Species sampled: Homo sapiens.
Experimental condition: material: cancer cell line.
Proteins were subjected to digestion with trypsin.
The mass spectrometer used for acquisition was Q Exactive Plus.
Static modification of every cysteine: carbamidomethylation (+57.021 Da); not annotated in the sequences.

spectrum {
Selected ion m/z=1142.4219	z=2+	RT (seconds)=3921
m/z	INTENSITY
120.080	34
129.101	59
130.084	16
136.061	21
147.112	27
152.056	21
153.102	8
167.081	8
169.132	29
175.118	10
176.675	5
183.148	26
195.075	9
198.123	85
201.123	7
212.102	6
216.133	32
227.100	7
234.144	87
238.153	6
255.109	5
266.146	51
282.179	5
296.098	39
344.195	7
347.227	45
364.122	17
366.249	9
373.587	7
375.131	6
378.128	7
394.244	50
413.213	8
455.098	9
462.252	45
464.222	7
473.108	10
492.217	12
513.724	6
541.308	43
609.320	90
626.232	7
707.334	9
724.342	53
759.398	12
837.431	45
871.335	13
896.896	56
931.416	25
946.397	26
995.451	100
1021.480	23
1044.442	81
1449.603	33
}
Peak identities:
609.320,y5
234.144,y2
198.123,b2-H3PO4
129.101,y1-H2O
724.342,y6
394.244,b4-H3PO4
837.431,y7
462.252,y4
347.227,y3
541.308,b5-H3PO4
296.098,b2
120.080,immonium F
216.133,y2-H2O
147.112,y1
1021.480,y9-H3PO4
364.122,internal S[+79.9663]PV
130.084,y1-NH3
492.217,b4
464.222,a4
344.195,internal PVF
378.128,internal DFD
201.123,internal IS
Proposed peptide: KS[+79.9663]PVFS[+79.9663]DEDS[+79.9663]DLDFDISK - 95%
Modifications: phosphorylation on S2, phosphorylation on S6 and phosphorylation on S10
Monoisotopic mass: 2282.8310 Da
Protein match: U3 small nucleolar ribonucleoprotein protein MPP10 (MPHOSPH10, O00566)
Position in protein: 162-179
Protein's organism: Homo sapiens
Measured neutral mass: 2282.829 Da
Stretches of unproven order: K1-S2, P3-V4, F5-D11